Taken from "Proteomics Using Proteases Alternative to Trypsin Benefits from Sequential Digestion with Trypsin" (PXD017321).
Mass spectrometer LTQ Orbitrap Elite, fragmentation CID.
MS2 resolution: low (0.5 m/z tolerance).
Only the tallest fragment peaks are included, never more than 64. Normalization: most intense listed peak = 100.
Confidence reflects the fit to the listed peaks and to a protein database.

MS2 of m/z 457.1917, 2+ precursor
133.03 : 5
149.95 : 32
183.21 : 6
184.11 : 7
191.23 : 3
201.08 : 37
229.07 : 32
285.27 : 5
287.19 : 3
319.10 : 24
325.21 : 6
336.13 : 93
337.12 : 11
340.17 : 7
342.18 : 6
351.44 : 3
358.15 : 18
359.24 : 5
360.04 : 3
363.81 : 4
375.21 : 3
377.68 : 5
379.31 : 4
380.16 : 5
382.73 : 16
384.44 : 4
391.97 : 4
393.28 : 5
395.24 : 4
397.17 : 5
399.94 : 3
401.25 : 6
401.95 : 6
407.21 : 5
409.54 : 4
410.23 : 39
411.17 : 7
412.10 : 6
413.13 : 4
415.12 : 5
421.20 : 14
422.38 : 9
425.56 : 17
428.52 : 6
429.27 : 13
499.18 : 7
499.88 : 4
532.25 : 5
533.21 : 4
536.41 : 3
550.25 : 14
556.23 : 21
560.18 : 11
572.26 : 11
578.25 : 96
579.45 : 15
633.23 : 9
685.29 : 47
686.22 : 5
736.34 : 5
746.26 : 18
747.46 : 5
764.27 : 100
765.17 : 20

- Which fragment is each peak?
  149.95 [y1], 201.08 [a2], 229.07 [b2], 319.10 [y2-NH3], 336.13 [y2], 340.17 [b3-H2O], 358.15 [b3], 359.24 [b3 isotope], 397.17 [b4-H2O], 415.12 [b4], 499.18 [y3], 550.25 [a5], 556.23 [y4], 560.18 [b5-H2O], 578.25 [b5], 579.45 [b5 isotope], 685.29 [y5], 686.22 [y5 isotope], 736.34 [a6], 746.26 [b6-H2O], 747.46 [b6-H2O isotope], 764.27 [b6], 765.17 [b6 isotope]

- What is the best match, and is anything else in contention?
  DLEGYWM [99%]

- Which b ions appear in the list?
  b2, b3, b4, b5 and b6.

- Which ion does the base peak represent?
  Identity of m/z 764.27: b6 - the first 6 residues (DLEGYW), charge 1+.

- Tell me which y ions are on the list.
  y1, y2, y3, y4 and y5.

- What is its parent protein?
  Mannose-1-phosphate guanyltransferase (mpg1, O74484), residues 212 to 218.